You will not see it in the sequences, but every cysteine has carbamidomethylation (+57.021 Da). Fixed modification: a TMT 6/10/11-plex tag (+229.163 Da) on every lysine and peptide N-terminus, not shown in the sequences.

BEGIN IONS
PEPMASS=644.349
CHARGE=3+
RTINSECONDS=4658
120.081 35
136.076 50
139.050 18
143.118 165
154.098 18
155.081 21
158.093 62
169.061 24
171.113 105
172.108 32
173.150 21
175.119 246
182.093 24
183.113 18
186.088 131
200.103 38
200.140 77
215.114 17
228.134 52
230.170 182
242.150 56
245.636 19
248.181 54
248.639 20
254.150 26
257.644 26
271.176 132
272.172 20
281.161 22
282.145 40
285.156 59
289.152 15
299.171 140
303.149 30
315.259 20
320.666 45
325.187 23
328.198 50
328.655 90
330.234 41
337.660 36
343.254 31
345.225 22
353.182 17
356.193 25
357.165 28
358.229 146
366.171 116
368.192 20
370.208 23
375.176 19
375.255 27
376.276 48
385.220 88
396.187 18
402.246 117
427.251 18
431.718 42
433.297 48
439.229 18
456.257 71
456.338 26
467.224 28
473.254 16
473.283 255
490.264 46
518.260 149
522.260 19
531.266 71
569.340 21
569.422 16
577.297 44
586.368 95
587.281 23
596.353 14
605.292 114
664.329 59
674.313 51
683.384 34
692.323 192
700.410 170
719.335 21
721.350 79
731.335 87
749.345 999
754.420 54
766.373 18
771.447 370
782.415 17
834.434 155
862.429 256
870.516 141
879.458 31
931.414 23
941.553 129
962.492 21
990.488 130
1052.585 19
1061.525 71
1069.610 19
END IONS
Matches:
#1 QCSSGLQAVANIAGGIR - 99%
Formula: C77[13C]4H140N25[15N]O26S
Monoisotopic mass: 1930.0257 Da
Bond coverage: 15 of 16
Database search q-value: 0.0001
Neutral mass: 1930.025 Da
What each peak is: {"143.118": "GL-CO internal", "158.093": "y1-NH3", "171.113": "GL internal", "172.108": "QA-CO internal", "175.119": "y1", "186.088": "AN internal", "200.103": "QA internal", "200.140": "NI-CO internal", "228.134": "NI internal", "230.170": "tag ion", "242.150": "LQ internal", "271.176": "y2-NH3", "285.156": "VAN internal", "299.171": "GLQ internal", "328.198": "y3-NH3", "330.234": "a1", "345.225": "y3", "356.193": "AVAN internal", "358.229": "b1", "370.208": "GLQA internal", "385.220": "y4-NH3", "402.246": "y4", "427.251": "y9-NH3 2+", "456.257": "y5-NH3", "473.283": "y5", "490.264": "a2", "518.260": "b2", "569.340": "y6-NH3", "577.297": "a3", "586.368": "y6", "587.281": "b3-H2O", "605.292": "b3", "664.329": "a4", "674.313": "b4-H2O", "683.384": "y7-NH3", "692.323": "b4", "700.410": "y7", "721.350": "a5", "731.335": "b5-H2O", "749.345": "b5", "754.420": "y8-NH3", "771.447": "y8", "834.434": "a6", "862.429": "b6", "870.516": "y9", "941.553": "y10", "962.492": "a7", "990.488": "b7", "1052.585": "y11-NH3", "1061.525": "b8", "1069.610": "y11"}

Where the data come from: Organism of origin: Mus musculus. Protein cleavage by trypsin. Analysis was carried out on Q Exactive HF.